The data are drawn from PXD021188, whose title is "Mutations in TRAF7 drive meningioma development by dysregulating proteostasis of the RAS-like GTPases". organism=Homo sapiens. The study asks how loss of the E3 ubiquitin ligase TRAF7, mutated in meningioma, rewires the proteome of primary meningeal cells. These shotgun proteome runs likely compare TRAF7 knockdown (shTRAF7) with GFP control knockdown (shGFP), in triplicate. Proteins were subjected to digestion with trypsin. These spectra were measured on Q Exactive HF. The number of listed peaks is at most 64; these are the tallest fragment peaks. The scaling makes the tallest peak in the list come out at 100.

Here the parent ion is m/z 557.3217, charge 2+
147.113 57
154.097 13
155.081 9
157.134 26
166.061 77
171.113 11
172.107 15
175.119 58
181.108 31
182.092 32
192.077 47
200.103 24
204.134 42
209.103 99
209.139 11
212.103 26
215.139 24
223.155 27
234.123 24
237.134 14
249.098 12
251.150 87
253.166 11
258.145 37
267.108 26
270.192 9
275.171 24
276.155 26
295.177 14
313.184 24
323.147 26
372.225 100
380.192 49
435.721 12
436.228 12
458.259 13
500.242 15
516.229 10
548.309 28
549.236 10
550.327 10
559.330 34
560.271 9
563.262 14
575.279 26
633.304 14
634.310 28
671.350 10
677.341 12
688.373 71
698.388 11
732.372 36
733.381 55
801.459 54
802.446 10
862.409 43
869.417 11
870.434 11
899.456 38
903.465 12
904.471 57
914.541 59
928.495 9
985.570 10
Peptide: QALLEQQRK (98%)
Modifications: none | Calculated mass: 1112.6302 Da | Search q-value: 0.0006 | Source protein: Intersectin-1 (ITSN1, Q15811) | Precursor neutral mass: 1112.629 Da | Stretches of unproven order: Q6-R8
What each peak is: 147.113 = y1, 559.330 = y4, 688.373 = y5, 801.459 = y6, 914.541 = y7, 985.570 = y8, 200.103 = b2, 313.184 = b3, 671.350 = y5-NH3, 182.092 = b2-H2O, 295.177 = b3-H2O, 172.107 = a2